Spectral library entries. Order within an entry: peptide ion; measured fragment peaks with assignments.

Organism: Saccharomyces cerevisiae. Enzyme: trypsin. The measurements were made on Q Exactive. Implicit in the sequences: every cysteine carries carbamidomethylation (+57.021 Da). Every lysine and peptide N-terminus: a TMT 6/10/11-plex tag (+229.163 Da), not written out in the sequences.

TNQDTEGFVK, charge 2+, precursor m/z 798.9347
#1 120.081:7 "imm. F"
#2 136.076:6
#3 173.150:13
#4 175.119:6
#5 175.157:7
#6 176.160:13
#7 188.160:10
#8 228.507:7
#9 228.516:6
#10 230.171:100 "tag ion"
#11 287.193:8
#12 303.224:14 "a1"
#13 331.219:27 "b1"
#14 376.276:59 "y1"
#15 445.262:23 "b2"
#16 475.344:20 "y2"
#17 483.185:7
#18 545.326:10 "a3"
#19 573.322:10 "b3"
#20 679.436:33 "y4"
#21 688.346:49 "b4"
#22 739.350:20
#23 789.396:11 "b5"
#24 789.930:8 "precursor-18^2+"
#25 790.419:15 "precursor-17^2+"
#26 808.479:12 "y5"
#27 890.445:10 "a6"
#28 909.526:25 "y6"
#29 918.438:30 "b6"
#30 975.460:29 "b7"
#31 1024.556:10 "y7"
#32 1094.535:20 "a8"
#33 1122.529:30 "b8"
#34 1221.597:9 "b9"
#35 1266.653:9 "y9"
#36 1367.708:8
#37 1421.722:11
#38 1438.740:19
#39 1439.740:34
#40 1441.750:16
How sure: confident, 99%

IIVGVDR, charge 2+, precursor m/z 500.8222
#1 110.072:10
#2 112.087:11 "imm. R-17"
#3 112.112:24
#4 115.087:7
#5 116.071:12
#6 120.081:14
#7 136.076:13
#8 147.077:8
#9 156.077:6
#10 158.056:7
#11 158.093:15 "y1-17"
#12 175.119:99 "y1"
#13 176.160:6
#14 188.160:9
#15 213.160:6 "internal IV"
#16 225.197:12
#17 230.171:100 "tag ion"
#18 241.155:17
#19 273.120:22 "y2-17"
#20 315.260:26 "a1"
#21 343.255:44 "b1"
#22 345.198:5
#23 376.277:35
#24 429.210:6 "y4-17"
#25 446.238:8 "y4"
#26 456.340:33 "b2"
#27 489.362:11
#28 528.277:5 "y5-17"
#29 545.306:14 "y5"
#30 555.408:16 "b3"
#31 612.430:44 "b4"
#32 658.389:24 "y6"
#33 711.498:8 "b5"
#34 732.447:8
#35 771.474:12
#36 826.529:13 "b6"
#37 842.511:38
#38 843.510:44
#39 845.522:12
#40 846.519:12
How sure: confident, 99%